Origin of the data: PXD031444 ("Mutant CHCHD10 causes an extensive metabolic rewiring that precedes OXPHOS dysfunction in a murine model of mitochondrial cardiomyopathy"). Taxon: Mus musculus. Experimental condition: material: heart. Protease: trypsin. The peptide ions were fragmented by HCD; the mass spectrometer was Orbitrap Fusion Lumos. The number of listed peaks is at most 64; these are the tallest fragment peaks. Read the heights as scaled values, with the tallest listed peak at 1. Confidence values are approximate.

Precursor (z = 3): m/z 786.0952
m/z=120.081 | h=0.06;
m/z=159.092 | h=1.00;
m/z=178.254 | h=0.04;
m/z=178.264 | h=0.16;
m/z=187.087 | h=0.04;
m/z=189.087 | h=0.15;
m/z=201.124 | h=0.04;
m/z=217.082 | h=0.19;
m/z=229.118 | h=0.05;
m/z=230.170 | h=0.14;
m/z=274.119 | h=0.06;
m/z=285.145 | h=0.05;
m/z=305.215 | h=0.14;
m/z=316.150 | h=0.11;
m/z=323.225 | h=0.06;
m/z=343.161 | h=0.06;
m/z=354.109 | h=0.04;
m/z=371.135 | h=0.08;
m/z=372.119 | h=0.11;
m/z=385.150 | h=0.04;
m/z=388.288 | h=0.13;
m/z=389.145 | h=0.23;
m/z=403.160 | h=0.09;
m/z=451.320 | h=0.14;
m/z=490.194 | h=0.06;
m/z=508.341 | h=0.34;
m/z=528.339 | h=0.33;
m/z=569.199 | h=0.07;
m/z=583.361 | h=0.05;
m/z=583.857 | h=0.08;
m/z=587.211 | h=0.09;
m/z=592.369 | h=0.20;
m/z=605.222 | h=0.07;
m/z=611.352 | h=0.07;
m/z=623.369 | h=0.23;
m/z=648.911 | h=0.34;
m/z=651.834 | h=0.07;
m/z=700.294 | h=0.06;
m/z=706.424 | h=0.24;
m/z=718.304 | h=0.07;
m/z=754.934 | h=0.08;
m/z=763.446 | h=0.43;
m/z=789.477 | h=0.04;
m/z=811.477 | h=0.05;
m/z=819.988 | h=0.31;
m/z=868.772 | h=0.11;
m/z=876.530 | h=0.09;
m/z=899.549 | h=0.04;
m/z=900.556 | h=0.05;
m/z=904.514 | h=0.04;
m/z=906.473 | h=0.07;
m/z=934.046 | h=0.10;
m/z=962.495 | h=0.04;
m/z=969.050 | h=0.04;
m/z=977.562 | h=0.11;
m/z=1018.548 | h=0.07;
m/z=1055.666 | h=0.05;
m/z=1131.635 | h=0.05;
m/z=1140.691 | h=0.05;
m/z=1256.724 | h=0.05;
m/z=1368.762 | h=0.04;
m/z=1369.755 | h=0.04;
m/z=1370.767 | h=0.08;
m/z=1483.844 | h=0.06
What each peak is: 159.092: immonium W | 763.446: y8++ | 508.341: y2 | 648.911: y6++ | 528.339: y4++ | 819.988: y9++ | 706.424: y7++ | 623.369: y3 | 389.145: internal WSD | 592.369: y5++ | 217.082: b2 | 189.087: a2 | 451.320: y1 | 305.215: whole tag | 316.150: internal SDL | 977.562: y12++ | 934.046: y11++ | 876.530: y10++ | 587.211: b5-H2O | 403.160: b3 | 371.135: internal WSD-H2O | 754.934: y8-NH3++ | 583.857: y5-NH3++ | 605.222: b5 | 718.304: b6 | 343.161: internal LND | 700.294: b6-H2O | 490.194: b4 | 274.119: internal WS | 229.118: internal DL | 1055.666: y4 | 811.477: y9-NH3++ | 583.361: y5-H2O++ | 201.124: internal DL-CO | 969.050: y12-NH3++ | 385.150: b3-H2O | 789.477: internal DLQK(tmtpro)
Proposed peptide: SEWSDLLNDLQK(tmtpro)DGK(tmtpro) (prob. 0.99)
Modifications: a TMTpro tag on K12 and a TMTpro tag on K15; Intensity explained: 77%; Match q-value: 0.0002; Species: Mus musculus; Order not fixed by the main ion series: S1-E2